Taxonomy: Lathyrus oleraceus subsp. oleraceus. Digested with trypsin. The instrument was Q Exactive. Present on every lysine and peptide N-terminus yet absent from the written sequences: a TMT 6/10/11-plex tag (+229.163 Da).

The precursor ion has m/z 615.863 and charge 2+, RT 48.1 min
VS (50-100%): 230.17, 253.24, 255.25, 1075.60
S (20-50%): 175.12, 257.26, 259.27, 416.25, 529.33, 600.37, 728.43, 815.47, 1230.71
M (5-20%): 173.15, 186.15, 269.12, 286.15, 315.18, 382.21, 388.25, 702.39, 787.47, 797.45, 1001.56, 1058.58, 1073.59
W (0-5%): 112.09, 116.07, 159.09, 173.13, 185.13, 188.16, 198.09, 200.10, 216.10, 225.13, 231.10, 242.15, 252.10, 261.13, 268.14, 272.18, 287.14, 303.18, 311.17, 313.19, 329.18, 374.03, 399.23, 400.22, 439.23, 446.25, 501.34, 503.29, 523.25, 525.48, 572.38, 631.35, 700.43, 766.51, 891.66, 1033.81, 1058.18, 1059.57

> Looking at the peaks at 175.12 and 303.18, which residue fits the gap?
Here the gap is 128.06, a match for glutamine (Q) with its residue mass of 128.06.

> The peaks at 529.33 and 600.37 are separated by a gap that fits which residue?
For a gap of 71.04, the match is alanine (A), with residue mass 71.04.

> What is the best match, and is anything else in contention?
WIAQSLQR - 99%

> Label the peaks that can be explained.
imm(R-NH3) = 112.09, imm(W) = 159.09, y1 = 175.12, intact tag = 230.17, internal AQS-H2O = 269.12, y2-NH3 = 286.15, internal AQS = 287.14, y2 = 303.18, internal QSL-H2O = 311.17, internal IAQ = 313.19, internal QSL = 329.18, a1 = 388.25, y3-NH3 = 399.23, internal IAQS = 400.22, b1 = 416.25, a2 = 501.34, y4 = 503.29, b2 = 529.33, a3 = 572.38, b3 = 600.37, y5 = 631.35, a4 = 700.43, y6 = 702.39, b4 = 728.43, a5 = 787.47, b5-H2O = 797.45, b5 = 815.47, prec = 1230.71